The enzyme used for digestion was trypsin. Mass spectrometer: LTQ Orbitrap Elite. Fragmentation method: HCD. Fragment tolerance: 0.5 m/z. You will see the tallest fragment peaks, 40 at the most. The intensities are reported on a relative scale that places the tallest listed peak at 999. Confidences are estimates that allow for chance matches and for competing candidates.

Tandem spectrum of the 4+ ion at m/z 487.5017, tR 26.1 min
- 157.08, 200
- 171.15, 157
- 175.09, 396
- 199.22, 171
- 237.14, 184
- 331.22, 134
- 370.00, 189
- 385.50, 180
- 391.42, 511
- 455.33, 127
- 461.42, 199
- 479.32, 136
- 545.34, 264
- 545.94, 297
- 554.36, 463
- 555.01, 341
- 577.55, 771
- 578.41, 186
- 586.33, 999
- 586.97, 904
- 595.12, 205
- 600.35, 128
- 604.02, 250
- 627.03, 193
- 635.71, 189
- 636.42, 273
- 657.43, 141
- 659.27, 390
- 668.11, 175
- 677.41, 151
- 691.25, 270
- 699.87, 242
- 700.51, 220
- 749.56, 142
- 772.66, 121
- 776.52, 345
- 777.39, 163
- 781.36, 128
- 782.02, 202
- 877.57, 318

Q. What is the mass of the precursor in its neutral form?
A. M = (m/z − 1.00728) × 4 = 1945.978 Da.

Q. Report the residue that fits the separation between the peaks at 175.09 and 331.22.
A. The spacing of 156.13 matches arginine (R), whose residue mass is 156.10.

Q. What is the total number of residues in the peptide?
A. It has 17 residues.

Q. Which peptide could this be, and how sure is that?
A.
1. VGGATYQVPM[Oxidation]EVRPDRR (prob. 0.99)

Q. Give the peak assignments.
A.
- 175.09: y1 +R
- 331.22: y2 +R
- 586.33: y9(2+)
- 391.42: y9(3+)
- 699.87: y11(2+) +QV
- 555.01: y13(3+) +TY
- 677.41: b7
- 776.52: b8 +V
- 627.03: y10-H2O(2+)
- 659.27: b7-H2O
- 157.08: b2 or y1-H2O
- 781.36: y12(2+) or y6-NH3
- 777.39: b8 iso1

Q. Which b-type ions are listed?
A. b7 and b8.